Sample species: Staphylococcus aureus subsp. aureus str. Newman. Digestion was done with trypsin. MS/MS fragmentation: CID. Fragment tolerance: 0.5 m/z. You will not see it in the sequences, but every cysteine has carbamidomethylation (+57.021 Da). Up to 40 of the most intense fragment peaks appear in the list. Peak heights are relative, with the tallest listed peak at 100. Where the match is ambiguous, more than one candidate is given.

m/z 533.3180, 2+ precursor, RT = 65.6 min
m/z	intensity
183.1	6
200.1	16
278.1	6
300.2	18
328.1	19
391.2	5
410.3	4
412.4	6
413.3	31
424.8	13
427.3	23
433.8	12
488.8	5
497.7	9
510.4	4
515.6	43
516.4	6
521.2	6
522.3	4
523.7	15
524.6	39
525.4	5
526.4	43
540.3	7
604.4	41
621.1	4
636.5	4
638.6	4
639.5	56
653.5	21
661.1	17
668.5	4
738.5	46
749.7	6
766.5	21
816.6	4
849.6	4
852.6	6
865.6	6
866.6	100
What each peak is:
413.3: y(3)
526.4: y(4)
639.5: y(5)
738.5: y(6)
866.6: y(7)
433.8: y(7)²⁺
497.7: y(8)²⁺
200.1: b(2)
328.1: b(3)
427.3: b(4)
540.3: b(5)
653.5: b(6)
766.5: b(7)
849.6: y(7)-NH3
424.8: y(7)-H2O²⁺
488.8: y(8)-H2O²⁺
183.1: b(2)-NH3
410.3: b(4)-NH3
636.5: b(6)-NH3
300.2: y(2) or a(3)
524.6: p-H2O²⁺
Likeliest peptide: AQQVLLIDR(+10)
Posterior probability: 0.99
PTMs: a heavy SILAC label on R9
Monoisotopic mass: 1064.6218 Da
Error: -0.3 ppm
Explained intensity: 72%
Source protein: SpoU rRNA Methylase family protein (NWMN_1048, A0A0H3KFV4)
Location: 104-112
Measured neutral mass: 1064.621 Da
Residues whose order the peaks leave open: D8-R9